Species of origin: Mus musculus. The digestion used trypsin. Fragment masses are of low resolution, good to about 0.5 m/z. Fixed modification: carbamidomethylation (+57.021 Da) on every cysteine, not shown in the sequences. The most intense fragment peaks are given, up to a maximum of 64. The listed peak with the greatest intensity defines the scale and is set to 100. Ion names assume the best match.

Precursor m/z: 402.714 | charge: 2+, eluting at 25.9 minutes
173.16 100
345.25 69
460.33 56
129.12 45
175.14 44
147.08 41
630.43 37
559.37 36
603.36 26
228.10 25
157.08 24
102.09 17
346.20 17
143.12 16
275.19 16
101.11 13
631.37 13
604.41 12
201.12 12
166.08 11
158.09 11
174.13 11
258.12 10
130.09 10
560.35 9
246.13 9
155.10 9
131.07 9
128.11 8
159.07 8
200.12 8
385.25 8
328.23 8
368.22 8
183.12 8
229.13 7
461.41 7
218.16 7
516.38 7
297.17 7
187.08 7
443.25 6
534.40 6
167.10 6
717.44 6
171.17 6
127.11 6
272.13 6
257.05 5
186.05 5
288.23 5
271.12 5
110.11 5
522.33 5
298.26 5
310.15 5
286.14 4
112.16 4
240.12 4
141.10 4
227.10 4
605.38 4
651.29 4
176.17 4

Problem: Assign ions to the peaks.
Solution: 147.08 -> a2; 157.08 -> b2-H2O; 175.14 -> y1 or b2; 218.16 -> a3; 228.10 -> b3-H2O; 246.13 -> b3; 288.23 -> y2; 345.25 -> y3 or b4; 460.33 -> y4; 461.41 -> y4 13C; 559.37 -> y5; 560.35 -> y5 13C; 630.43 -> y6; 631.37 -> y6 13C; 717.44 -> y7

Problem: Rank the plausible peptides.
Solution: SSAVDGLR
Conf.: 99%

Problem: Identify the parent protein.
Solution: Ashwin (Q922M7), residues 90 to 97.

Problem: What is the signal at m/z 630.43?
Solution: That's y6 at m/z 630.43, in other words the last 6 residues (AVDGLR), charge 1+.

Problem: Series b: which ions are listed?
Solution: b3.

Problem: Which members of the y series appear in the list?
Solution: y2, y4, y5, y6 and y7.